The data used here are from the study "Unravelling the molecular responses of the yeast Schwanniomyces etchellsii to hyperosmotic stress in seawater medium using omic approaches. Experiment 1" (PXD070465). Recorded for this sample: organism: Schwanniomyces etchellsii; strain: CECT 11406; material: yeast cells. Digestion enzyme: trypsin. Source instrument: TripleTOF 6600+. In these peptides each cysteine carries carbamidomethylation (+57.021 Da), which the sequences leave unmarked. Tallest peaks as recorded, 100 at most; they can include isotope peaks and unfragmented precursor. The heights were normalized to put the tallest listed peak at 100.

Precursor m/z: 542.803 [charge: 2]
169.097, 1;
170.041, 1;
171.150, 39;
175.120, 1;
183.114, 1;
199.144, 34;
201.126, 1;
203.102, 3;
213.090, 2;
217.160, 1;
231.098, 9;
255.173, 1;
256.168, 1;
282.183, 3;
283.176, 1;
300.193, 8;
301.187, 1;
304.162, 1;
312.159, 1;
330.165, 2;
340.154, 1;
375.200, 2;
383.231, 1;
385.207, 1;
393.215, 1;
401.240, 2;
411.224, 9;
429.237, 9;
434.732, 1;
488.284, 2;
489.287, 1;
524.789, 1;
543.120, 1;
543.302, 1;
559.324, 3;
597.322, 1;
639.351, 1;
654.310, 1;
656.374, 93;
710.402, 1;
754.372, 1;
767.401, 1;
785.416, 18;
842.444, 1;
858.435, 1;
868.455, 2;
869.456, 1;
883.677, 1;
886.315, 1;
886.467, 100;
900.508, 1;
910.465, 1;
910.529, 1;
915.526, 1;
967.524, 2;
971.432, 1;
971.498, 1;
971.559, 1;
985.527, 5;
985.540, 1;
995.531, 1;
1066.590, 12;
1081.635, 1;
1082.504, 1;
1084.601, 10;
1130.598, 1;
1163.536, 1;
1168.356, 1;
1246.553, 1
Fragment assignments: 175.120 (y_1 +R); 304.162 (y_2 +E); 375.200 (y_3 +A); 488.284 (y_4 +L); 559.324 (y_5 +A); 656.374 (y_6 +P); 785.416 (y_7 +E); 393.215 (y_7(2+)); 886.467 (y_8 +T); 985.527 (y_9 +V); 199.144 (b_2 +VV); 300.193 (b_3 +T); 429.237 (b_4 +E); 597.322 (b_6 +PA); 639.351 (y_6-NH3); 767.401 (y_7-H2O); 868.455 (y_8-H2O); 434.732 (y_8-H2O(2+)); 967.524 (y_9-H2O); 282.183 (b_3-H2O); 411.224 (b_4-H2O); 171.150 (a_2); 401.240 (a_4); 1084.601 (precursor); 169.097 (internal-PA); 203.102 (internal-TE-CO); 231.098 (internal-TE); 256.168 (internal-ALA); 330.165 (internal-VTE); 385.207 (internal-ALAE); 489.287 (y_4 iso1); 869.456 (y_8-H2O iso1)
Likeliest peptide: VVTEPALAER
Assignment confidence: confident
Runners-up: none
Modified residues: none; Formula: C47H81N13O16; Calculated mass: 1083.5924 Da; Share of listed intensity explained: 91%; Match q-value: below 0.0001; Measured neutral mass: 1083.591 Da; Residues the ladder does not order: none